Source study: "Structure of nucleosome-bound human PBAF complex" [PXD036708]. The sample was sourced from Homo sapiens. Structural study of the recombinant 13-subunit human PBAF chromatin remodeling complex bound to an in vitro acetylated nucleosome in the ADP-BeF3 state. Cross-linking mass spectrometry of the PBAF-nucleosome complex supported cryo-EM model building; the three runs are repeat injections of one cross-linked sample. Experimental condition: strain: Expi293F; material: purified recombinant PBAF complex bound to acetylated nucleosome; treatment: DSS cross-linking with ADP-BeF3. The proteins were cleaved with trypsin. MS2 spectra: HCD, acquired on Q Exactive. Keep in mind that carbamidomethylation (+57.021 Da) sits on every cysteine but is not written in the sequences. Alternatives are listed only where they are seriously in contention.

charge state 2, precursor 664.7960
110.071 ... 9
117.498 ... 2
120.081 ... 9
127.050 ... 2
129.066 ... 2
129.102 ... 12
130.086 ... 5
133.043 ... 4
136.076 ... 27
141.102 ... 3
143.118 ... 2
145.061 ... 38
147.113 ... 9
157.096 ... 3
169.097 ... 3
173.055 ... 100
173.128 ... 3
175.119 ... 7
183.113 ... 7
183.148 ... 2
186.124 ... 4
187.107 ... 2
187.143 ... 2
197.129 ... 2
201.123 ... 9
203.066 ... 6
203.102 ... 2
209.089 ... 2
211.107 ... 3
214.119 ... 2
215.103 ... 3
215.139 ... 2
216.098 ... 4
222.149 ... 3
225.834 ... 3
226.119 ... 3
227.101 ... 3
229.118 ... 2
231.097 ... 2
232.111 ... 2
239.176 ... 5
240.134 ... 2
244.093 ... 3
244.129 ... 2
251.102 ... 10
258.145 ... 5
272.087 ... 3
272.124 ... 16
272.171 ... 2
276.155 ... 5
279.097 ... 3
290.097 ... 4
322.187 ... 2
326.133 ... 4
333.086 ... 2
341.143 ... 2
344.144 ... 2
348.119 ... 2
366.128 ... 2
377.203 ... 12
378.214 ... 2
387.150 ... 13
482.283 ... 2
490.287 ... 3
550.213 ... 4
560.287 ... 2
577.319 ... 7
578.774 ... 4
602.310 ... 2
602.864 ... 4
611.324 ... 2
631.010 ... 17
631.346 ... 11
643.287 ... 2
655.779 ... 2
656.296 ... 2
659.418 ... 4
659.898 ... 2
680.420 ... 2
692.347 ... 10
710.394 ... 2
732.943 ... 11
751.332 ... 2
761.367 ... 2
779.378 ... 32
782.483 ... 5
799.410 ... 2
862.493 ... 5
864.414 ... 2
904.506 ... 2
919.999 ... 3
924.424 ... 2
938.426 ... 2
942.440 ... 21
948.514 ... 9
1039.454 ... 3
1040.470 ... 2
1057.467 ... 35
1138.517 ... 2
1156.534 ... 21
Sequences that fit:
* [Carbamyl]-EVDYSDSLTEK (0.90)
Modified residues: carbamylation on the N-terminus; Formula: C55H85N13O25; Calculated monoisotopic mass: 1327.5780 Da; Mass error: -0.4 ppm; Bond coverage: 10 of 10; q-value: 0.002; From protein: SWI/SNF-related matrix-associated actin-dependent regulator of chromatin subfamily A member 4 (SMARCA4, P51532); Taxon: Homo sapiens; Observed mass: 1327.577 Da
Assignments: 129.102 (y1-18) | 130.086 (y1-17) | 136.076 (imm. Y) | 145.061 (a1) | 147.113 (y1) | 173.055 (b1) | 173.128 (int SL-28) | 183.113 (int SL-18) | 187.107 (int VD-28) | 187.143 (int LT-28) | 197.129 (int LT-18) | 201.123 (int SL) | 203.066 (int SD) | 203.102 (int TE-28) | 215.103 (int VD) | 215.139 (int LT) | 231.097 (int TE) | 244.129 (a2) | 251.102 (int YS) | 258.145 (y2-18) | 272.087 (int SDS-18) | 272.124 (b2) | 276.155 (y2) | 279.097 (int DY) | 290.097 (int SDS) | 348.119 (int DYS-18) | 366.128 (int DYS) | 377.203 (y3) | 387.150 (b3) | 490.287 (y4) | 550.213 (b4) | 560.287 (y5-17) | 577.319 (y5) | 578.774 (y10^2+) | 692.347 (y6) | 761.367 (y7-18) | 779.378 (y7) | 924.424 (y8-18) | 942.440 (y8) | 1039.454 (y9-18) | 1057.467 (y9) | 1138.517 (y10-18) | 1156.534 (y10)